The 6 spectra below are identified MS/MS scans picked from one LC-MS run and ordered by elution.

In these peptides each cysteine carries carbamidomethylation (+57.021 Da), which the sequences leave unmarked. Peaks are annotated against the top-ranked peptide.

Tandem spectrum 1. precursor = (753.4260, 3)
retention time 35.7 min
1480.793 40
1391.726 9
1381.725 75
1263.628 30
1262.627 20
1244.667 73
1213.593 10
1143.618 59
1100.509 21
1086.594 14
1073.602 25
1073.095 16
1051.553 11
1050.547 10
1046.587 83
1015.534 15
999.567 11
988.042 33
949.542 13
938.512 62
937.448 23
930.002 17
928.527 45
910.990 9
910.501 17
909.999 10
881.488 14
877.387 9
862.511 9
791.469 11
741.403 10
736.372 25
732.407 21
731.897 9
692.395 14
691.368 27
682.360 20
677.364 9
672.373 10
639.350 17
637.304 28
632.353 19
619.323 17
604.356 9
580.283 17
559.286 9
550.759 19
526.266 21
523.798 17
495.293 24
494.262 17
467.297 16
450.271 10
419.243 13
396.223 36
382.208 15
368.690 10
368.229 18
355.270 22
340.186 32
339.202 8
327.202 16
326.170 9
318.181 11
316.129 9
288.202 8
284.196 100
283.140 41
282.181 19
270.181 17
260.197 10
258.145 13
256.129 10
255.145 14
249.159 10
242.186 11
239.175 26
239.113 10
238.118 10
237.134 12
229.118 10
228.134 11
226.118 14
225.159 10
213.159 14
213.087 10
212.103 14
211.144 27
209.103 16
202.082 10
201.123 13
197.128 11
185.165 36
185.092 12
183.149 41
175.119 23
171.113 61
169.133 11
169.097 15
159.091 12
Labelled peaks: 171.113 -> b2, 175.119 -> y1, 212.103 -> int(GGP), 226.118 -> int(GPA), 238.118 -> int(SAP-H2O), 256.129 -> int(SAP), 270.181 -> int(GLV), 282.181 -> int(PAI), 283.140 -> int(GGPA), 284.196 -> b3, 288.202 -> y2, 327.202 -> int(GLVG), 339.202 -> int(GPAI), 419.243 -> y3, 619.323 -> y5, 682.360 -> y13-H2O++, 691.368 -> y13++, 731.897 -> y14-H2O++, 732.407 -> y6, 881.488 -> y17++, 909.999 -> y18++, 910.501 -> y18++ M+1, 928.527 -> y8, 930.002 -> y19-NH3++, 938.512 -> y19++, 988.042 -> y20++, 999.567 -> y9, 1073.095 -> y22++, 1073.602 -> y22++ M+1, 1086.594 -> y10, 1143.618 -> y11, 1244.667 -> y12, 1381.725 -> y13, 1480.793 -> y14
Top candidate: IGLVGGPAIVHTGSAPVIAEMIR (99%)
Formula: C101H172N28O28S | Calculated monoisotopic mass: 2257.2617 Da | From protein: Ornithine cyclodeaminase (MTH_867, O26953) | Residues whose order the peaks leave open: P7-I9, P16-V17, A19-E20

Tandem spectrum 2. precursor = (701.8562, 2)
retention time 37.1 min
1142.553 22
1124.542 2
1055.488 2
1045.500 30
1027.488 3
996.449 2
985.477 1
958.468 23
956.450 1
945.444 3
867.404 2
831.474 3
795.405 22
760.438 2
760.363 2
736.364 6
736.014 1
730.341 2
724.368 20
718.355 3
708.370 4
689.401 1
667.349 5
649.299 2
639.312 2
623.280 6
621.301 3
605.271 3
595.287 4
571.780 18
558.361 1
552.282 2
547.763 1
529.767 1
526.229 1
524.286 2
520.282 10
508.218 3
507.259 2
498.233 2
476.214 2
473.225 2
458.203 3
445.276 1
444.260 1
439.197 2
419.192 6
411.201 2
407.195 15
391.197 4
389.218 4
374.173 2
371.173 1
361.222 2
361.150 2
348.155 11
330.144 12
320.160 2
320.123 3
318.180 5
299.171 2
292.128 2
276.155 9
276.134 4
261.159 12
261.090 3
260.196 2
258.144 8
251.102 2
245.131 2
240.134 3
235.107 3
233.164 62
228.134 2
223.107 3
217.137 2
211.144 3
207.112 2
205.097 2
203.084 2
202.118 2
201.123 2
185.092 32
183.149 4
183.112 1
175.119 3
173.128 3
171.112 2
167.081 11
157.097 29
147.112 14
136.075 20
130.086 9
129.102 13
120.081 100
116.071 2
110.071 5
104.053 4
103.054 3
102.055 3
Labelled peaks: 102.055 -> imm(E), 104.053 -> imm(M), 120.081 -> imm(F), 129.102 -> y1-H2O, 130.086 -> y1-NH3, 136.075 -> imm(Y), 147.112 -> y1, 157.097 -> int(PS-CO), 167.081 -> int(PS-H2O), 183.149 -> int(LP-CO), 185.092 -> int(PS), 205.097 -> int(GF), 207.112 -> int(YA-CO), 211.144 -> int(LP), 217.137 -> int(LM-CO), 223.107 -> int(SY-CO), 233.164 -> a2, 235.107 -> int(YA), 245.131 -> int(LM), 251.102 -> int(SY), 258.144 -> y2-H2O, 261.090 -> int(ME), 261.159 -> b2, 276.134 -> int(AGF), 276.155 -> y2, 292.128 -> int(YAG), 318.180 -> int(GFL), 330.144 -> int(PSY-H2O), 348.155 -> int(PSY), 374.173 -> int(LME), 389.218 -> int(AGFL), 407.195 -> y3, 419.192 -> int(PSYA), 439.197 -> int(YAGF), 476.214 -> int(PSYAG), 520.282 -> y4, 571.780 -> y10++, 623.280 -> int(PSYAGF), 667.349 -> y5, 708.370 -> a7, 718.355 -> b7-H2O, 724.368 -> y6, 736.364 -> b7, 795.405 -> y7, 958.468 -> y8, 1027.488 -> y9-H2O, 1045.500 -> y9, 1124.542 -> y10-H2O, 1142.553 -> y10
Top candidate: FLPSYAGFLMEK (99%)
Formula: C68H99N13O17S | Calculated monoisotopic mass: 1401.7003 Da | From protein: Phosphoglycerate kinase (pgk, B5Y8I0) | Residues whose order the peaks leave open: F1-L2

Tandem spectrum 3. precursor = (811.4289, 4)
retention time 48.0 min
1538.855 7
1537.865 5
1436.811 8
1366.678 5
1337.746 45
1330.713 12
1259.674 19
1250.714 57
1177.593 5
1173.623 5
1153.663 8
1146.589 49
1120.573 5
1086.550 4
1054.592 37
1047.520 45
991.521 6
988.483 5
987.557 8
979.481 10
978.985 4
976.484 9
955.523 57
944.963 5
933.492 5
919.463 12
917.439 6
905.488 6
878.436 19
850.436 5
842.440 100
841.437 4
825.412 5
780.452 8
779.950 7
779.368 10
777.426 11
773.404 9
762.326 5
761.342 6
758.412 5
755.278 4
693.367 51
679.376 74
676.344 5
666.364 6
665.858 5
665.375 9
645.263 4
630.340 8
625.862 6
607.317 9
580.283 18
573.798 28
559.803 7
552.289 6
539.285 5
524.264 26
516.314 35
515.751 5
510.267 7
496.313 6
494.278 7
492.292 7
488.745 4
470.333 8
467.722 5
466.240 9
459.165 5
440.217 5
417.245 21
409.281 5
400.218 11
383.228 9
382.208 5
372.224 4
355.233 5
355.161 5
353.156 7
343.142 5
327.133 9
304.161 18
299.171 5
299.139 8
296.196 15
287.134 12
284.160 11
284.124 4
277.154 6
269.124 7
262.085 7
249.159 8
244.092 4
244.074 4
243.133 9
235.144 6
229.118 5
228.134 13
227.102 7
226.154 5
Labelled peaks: 227.102 -> int(PE), 228.134 -> b2, 243.133 -> int(LE), 244.074 -> int(TC-H2O), 249.159 -> int(LY-CO), 262.085 -> int(TC), 277.154 -> int(LY), 284.124 -> int(PEG), 284.160 -> int(VSP), 287.134 -> y2-NH3, 296.196 -> int(PVV), 299.139 -> int(YY-CO), 299.171 -> int(IAN), 304.161 -> y2, 327.133 -> int(YY), 353.156 -> int(TNH), 355.161 -> int(PEGA), 355.233 -> int(AVIA), 383.228 -> int(VSPV), 400.218 -> y3-NH3, 409.281 -> int(PVVL), 417.245 -> y3, 440.217 -> int(LYY), 466.240 -> int(ITNH), 488.745 -> b9++, 515.751 -> b10-NH3++, 516.314 -> y4, 524.264 -> b10++, 539.285 -> int(VLYY), 552.289 -> a5, 573.798 -> b11++, 580.283 -> b5, 625.862 -> y10++, 630.340 -> b12++, 665.375 -> a6, 665.858 -> b13++, 666.364 -> b13++ M+1, 676.344 -> b6-NH3, 679.376 -> y5, 693.367 -> b6, 773.404 -> b15++, 825.412 -> y6-NH3, 842.440 -> y6, 919.463 -> b8, 944.963 -> b18-NH3++, 955.523 -> y7, 976.484 -> b9, 988.483 -> b19-NH3++, 1047.520 -> b10, 1054.592 -> y8, 1086.550 -> b21-NH3++, 1146.589 -> b11, 1153.663 -> y9, 1250.714 -> y10, 1259.674 -> b12, 1330.713 -> b13, 1337.746 -> y11, 1436.811 -> y12, 1537.865 -> y13, 1538.855 -> y13 M+1
Top candidate: NITNHLPEGAVIANTCTVSPVVLYYVLER (99%)
Formula: C145H232N38O44S | Calculated monoisotopic mass: 3241.6805 Da | From protein: 5,10-methenyltetrahydromethanopterin hydrogenase (HA285_01090, A0A7J4MUD6) | Residues whose order the peaks leave open: N1-I2, T3-H5, P7-E8, N14-T15, E28-R29

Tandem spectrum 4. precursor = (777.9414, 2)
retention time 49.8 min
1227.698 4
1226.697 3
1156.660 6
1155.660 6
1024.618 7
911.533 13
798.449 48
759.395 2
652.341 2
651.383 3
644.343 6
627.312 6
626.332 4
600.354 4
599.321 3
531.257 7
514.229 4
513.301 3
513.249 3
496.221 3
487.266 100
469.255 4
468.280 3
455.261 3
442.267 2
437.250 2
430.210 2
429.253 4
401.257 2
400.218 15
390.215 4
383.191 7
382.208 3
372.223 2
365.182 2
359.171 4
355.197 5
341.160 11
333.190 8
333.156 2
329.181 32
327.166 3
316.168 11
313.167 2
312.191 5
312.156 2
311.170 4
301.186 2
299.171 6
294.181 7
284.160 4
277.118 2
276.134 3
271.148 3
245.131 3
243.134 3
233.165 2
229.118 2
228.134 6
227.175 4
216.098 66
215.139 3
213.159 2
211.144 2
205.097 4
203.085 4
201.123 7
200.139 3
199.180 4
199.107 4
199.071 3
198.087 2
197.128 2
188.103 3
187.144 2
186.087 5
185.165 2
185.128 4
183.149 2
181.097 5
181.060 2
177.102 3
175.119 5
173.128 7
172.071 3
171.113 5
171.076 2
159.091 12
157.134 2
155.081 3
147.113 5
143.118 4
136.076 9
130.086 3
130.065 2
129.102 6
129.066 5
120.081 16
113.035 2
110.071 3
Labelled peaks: 129.102 -> y1-H2O, 130.086 -> y1-NH3, 147.113 -> y1, 155.081 -> int(PG), 157.134 -> int(LA-CO), 159.091 -> imm(W), 171.113 -> int(PT-CO), 181.097 -> int(PT-H2O), 183.149 -> int(IP-CO), 185.128 -> int(LA), 187.144 -> int(TI-CO), 188.103 -> a2, 197.128 -> int(TI-H2O), 198.087 -> b2-H2O, 199.071 -> b2-NH3, 199.107 -> int(PT), 199.180 -> int(LI-CO), 200.139 -> int(NL-CO), 203.085 -> int(AM), 211.144 -> int(IP), 215.139 -> int(TI), 216.098 -> b2, 227.175 -> int(LI), 228.134 -> int(NL), 245.131 -> int(ML), 294.181 -> int(IPT-H2O), 299.171 -> int(NLA), 301.186 -> a3, 311.170 -> b3-H2O, 312.156 -> b3-NH3, 312.191 -> int(IPT), 316.168 -> y2-NH3, 329.181 -> b3, 333.190 -> y2, 341.160 -> int(PGW), 372.223 -> a4, 382.208 -> b4-H2O, 383.191 -> b4-NH3, 390.215 -> y3, 400.218 -> b4, 429.253 -> int(LAML), 430.210 -> int(NLAM), 469.255 -> y4-H2O, 487.266 -> y4, 513.249 -> b5-H2O, 514.229 -> b5-NH3, 531.257 -> b5, 600.354 -> y5, 626.332 -> b6-H2O, 627.312 -> b6-NH3, 644.343 -> b6, 652.341 -> int(PTIPGW), 798.449 -> y7, 911.533 -> y8, 1024.618 -> y9, 1155.660 -> y10, 1156.660 -> y10 M+1, 1226.697 -> y11, 1227.698 -> y11 M+1
Top candidate: TNLAMLIPTIPGWK (99%)
Formula: C73H119N17O18S | Calculated monoisotopic mass: 1553.8640 Da | From protein: Phosphoenolpyruvate carboxykinase [GTP] (pckG, A3DJE3) | Residues whose order the peaks leave open: T1-N2, P8-T9

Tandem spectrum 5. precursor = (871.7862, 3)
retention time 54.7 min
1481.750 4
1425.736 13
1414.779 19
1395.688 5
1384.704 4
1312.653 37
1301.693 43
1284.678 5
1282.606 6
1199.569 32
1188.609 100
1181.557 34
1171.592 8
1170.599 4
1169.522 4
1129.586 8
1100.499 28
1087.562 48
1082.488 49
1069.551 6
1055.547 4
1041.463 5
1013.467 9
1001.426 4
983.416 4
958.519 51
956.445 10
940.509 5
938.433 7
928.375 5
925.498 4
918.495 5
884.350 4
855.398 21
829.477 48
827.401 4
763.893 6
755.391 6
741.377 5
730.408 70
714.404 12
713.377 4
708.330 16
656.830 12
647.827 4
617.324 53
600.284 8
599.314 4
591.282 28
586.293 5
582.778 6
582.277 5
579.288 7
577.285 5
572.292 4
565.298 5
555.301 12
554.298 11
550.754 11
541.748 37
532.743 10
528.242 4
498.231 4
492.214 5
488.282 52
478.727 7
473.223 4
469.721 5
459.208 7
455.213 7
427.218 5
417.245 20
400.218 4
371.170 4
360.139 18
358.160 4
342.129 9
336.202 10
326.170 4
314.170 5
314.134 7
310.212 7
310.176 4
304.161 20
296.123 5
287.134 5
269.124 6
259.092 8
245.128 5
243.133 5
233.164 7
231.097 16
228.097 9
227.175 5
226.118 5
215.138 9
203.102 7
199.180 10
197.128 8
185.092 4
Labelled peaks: 197.128 -> int(IT-H2O), 199.180 -> int(LI-CO), 203.102 -> int(TE-CO), 215.138 -> int(IT), 227.175 -> int(LI), 231.097 -> int(TE), 243.133 -> int(IE), 259.092 -> int(EE), 287.134 -> y2-NH3, 304.161 -> y2, 314.170 -> int(IEA), 336.202 -> b3, 342.129 -> int(TEE-H2O), 358.160 -> int(EEV), 360.139 -> int(TEE), 400.218 -> y3-NH3, 417.245 -> y3, 459.208 -> int(TEEV), 469.721 -> b9-H2O++, 473.223 -> int(ITEE), 478.727 -> b9++, 488.282 -> y4, 498.231 -> b10-H2O++, 541.748 -> b11-H2O++, 550.754 -> b11++, 579.288 -> b6, 586.293 -> y10-NH3++, 591.282 -> b12-H2O++, 599.314 -> y5-H2O, 600.284 -> b12++, 617.324 -> y5, 647.827 -> b13-H2O++, 656.830 -> b13++, 708.330 -> b7, 713.377 -> b14++, 730.408 -> y6, 763.893 -> b15++, 827.401 -> a8, 829.477 -> y7, 855.398 -> b8, 938.433 -> b9-H2O, 940.509 -> y8-H2O, 956.445 -> b9, 958.519 -> y8, 1013.467 -> b10, 1069.551 -> y9-H2O, 1082.488 -> b11-H2O, 1087.562 -> y9, 1100.499 -> b11, 1170.599 -> y10-H2O, 1171.592 -> y10-NH3, 1181.557 -> b12-H2O, 1188.609 -> y10, 1199.569 -> b12, 1284.678 -> y11-NH3, 1301.693 -> y11, 1312.653 -> b13, 1414.779 -> y12, 1425.736 -> b14
Top candidate: VVHGGEEFTGSVLITEEVIEALER (99%)
Formula: C115H185N29O40 | Calculated monoisotopic mass: 2612.3334 Da | From protein: Acetate kinase (ackA, B5Y7W0) | Residues whose order the peaks leave open: V1-H3, G4-E6, E23-R24
Probable co-eluting peptide: DTTTGHWEIAGLILDKPFPVYPNGFPEDIIK, 4+, precursor 871.70. Ions: 714.404 -> y6, 918.495 -> y8, 928.375 -> b8, 1041.463 -> b9, 1129.586 -> y10, 1169.522 -> b11, 1282.606 -> b12, 1395.688 -> b13

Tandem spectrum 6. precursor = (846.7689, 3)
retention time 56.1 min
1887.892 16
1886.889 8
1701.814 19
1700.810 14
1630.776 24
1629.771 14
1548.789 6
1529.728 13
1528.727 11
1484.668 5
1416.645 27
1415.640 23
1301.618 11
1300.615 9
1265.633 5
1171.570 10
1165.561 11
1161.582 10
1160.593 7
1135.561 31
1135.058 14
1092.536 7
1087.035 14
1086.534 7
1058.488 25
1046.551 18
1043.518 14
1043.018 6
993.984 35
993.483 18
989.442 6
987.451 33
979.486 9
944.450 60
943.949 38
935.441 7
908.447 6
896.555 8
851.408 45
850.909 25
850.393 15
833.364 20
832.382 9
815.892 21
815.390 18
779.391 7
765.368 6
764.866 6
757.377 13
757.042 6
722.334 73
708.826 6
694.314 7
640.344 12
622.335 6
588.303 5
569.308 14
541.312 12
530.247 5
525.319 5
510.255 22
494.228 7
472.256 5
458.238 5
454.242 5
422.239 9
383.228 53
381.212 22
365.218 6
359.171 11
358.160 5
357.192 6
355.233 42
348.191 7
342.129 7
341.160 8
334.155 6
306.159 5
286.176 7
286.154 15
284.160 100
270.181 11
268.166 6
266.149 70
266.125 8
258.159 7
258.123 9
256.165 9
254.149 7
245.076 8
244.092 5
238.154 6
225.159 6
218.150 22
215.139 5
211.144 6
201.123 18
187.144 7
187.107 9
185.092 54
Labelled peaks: 201.123 -> y2-NH3, 218.150 -> y2, 266.149 -> int(PSV-H2O), 268.166 -> int(GIP), 270.181 -> b3, 284.160 -> int(PSV), 286.176 -> int(SVV), 341.160 -> int(WAT-H2O), 342.129 -> int(PDE), 357.192 -> int(VWA), 358.160 -> int(IDE), 359.171 -> int(WAT), 381.212 -> y3, 383.228 -> int(PSVV), 458.238 -> int(VWAT), 472.256 -> int(SVVW), 494.228 -> y8++, 510.255 -> y4, 569.308 -> int(PSVVW), 640.344 -> int(PSVVWA), 722.334 -> y6, 757.042 -> y20+++, 757.377 -> y20+++ M+1, 764.866 -> y13++, 765.368 -> y13++ M+1, 815.390 -> y14++, 815.892 -> y14++ M+1, 832.382 -> y7-H2O, 833.364 -> y7-NH3, 850.393 -> y7, 850.909 -> y15++, 851.408 -> y15++ M+1, 935.441 -> y16-NH3++, 943.949 -> y16++, 944.450 -> y16++ M+1, 987.451 -> y8, 993.483 -> y17++, 993.984 -> y17++ M+1, 1043.018 -> y18++, 1043.518 -> y18++ M+1, 1058.488 -> y9, 1086.534 -> y19++, 1087.035 -> y19++ M+1, 1135.058 -> y20++, 1135.561 -> y20++ M+1, 1171.570 -> y10, 1300.615 -> y11, 1301.618 -> y11 M+1, 1415.640 -> y12, 1416.645 -> y12 M+1, 1528.727 -> y13, 1529.728 -> y13 M+1, 1629.771 -> y14, 1630.776 -> y14 M+1, 1700.810 -> y15, 1701.814 -> y15 M+1, 1886.889 -> y16, 1887.892 -> y16 M+1
Top candidate: VGIPSVVWATIDELAHQPDEYAK (99%)
Formula: C116H176N28O36 | Calculated monoisotopic mass: 2537.2802 Da | From protein: Succinyl-diaminopimelate desuccinylase (COPRO5265_0246, B5Y767) | Residues whose order the peaks leave open: V1-I3, P18-D19, A22-K23

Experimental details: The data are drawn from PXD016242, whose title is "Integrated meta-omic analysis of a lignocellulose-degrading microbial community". Cells separated from substrate by centrifugation, bead-beating lysis, SDS-PAGE with each lane cut into 16 slices, in-gel trypsin digestion, C18 desalting; nanoLC-MS/MS on Q Exactive, 90 min gradient, data-dependent top-10, label-free quantification. Experimental condition: organism: SEM1b microbial consortium (Ruminiclostridium thermocellum, Coprothermobacter proteolyticus, Methanothermobacter thermautotrophicus and others); material: cells from culture; medium: spruce cellulose medium; time: 18 h. Enzyme: trypsin. Instrument: Q Exactive, HCD.